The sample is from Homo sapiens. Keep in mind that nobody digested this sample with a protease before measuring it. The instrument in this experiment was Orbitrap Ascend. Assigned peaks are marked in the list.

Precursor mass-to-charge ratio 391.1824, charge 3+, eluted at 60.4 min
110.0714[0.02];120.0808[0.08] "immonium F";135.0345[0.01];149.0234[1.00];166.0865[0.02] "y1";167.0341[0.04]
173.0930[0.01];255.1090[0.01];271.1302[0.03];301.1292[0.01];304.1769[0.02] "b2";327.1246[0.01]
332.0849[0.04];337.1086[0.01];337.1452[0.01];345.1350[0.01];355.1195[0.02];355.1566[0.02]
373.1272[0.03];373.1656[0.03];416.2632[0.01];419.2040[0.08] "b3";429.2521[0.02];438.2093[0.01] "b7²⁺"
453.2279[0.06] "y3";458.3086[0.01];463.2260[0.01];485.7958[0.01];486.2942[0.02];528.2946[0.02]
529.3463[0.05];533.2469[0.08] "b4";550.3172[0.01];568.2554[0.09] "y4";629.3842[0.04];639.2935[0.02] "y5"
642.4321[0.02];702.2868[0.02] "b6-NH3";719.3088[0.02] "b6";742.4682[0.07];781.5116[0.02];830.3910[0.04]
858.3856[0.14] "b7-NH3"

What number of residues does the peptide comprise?
The peptide has 9 residues.

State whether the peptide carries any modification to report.
Negative.

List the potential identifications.
RFDNADRMF (very strong)